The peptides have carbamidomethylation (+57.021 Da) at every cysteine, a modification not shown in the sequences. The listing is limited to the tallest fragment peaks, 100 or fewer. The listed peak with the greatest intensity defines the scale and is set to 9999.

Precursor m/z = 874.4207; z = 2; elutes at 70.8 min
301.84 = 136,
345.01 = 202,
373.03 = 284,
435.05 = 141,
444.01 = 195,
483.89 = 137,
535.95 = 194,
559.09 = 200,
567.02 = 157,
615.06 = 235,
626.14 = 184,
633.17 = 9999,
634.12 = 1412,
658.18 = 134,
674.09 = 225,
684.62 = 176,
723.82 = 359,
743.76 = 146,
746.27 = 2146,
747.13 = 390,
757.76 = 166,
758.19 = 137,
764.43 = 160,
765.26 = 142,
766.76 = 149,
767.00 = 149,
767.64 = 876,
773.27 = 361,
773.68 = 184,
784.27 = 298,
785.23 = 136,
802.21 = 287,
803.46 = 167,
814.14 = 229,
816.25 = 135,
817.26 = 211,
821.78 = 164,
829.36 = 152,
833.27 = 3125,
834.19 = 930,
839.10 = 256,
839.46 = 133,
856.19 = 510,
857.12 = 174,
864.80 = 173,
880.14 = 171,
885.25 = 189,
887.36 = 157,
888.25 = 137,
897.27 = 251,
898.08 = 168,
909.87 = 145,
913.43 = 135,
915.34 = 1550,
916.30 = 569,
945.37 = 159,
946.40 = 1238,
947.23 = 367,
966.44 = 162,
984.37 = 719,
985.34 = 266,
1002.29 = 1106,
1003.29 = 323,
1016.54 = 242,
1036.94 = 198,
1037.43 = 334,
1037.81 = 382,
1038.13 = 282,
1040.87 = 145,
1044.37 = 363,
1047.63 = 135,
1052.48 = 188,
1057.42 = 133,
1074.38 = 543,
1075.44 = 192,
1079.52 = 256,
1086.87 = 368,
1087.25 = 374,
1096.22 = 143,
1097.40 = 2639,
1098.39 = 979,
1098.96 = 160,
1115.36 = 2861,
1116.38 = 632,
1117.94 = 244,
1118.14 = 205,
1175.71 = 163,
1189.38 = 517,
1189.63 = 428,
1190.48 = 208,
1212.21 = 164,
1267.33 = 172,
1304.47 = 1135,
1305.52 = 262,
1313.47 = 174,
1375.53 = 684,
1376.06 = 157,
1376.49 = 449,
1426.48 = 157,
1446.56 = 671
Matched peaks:
a4 345.01
b4 373.03
y5 633.17
y5 isotope 634.12
b7 674.09
y13++ 723.82
y6 746.27
y6 isotope 747.13
y14++ 773.27
b8-H2O 784.27
b8 802.21
y7 833.27
y7 isotope 834.19
b9-H2O 897.27
b9-H2O isotope 898.08
b9 915.34
b9 isotope 916.30
y8 946.40
y8 isotope 947.23
b10-H2O 984.37
b10 1002.29
b10 isotope 1003.29
y9 1074.38
y9 isotope 1075.44
b11-H2O 1097.40
b11 1115.36
b11 isotope 1116.38
y10 1189.38
y11 1304.47
y11 isotope 1305.52
y12 1375.53
y13 1446.56
Peptide: MAVAADDQLSLPTMER (high)
Modifications: none
Molecular formula: C72H122N20O26S2
Theoretical neutral mass: 1746.8281 Da
Precursor mass error: -0.7 ppm
Share of listed intensity explained: 71%
Bonds covered: 10 of 15
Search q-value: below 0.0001
Precursor neutral mass: 1746.827 Da
Order not fixed by the main ion series: M1-A2, P12-R16

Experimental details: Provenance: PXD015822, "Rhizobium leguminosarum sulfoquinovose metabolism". The sample was prepared from Rhizobium cf. leguminosarum. The sample: material: whole cell lysate; treatment: sulfoquinovose. The proteins had been digested by trypsin. Instrument: LTQ Orbitrap Elite; fragmentation: CID. The fragment scans are low resolution (about ±0.5 m/z).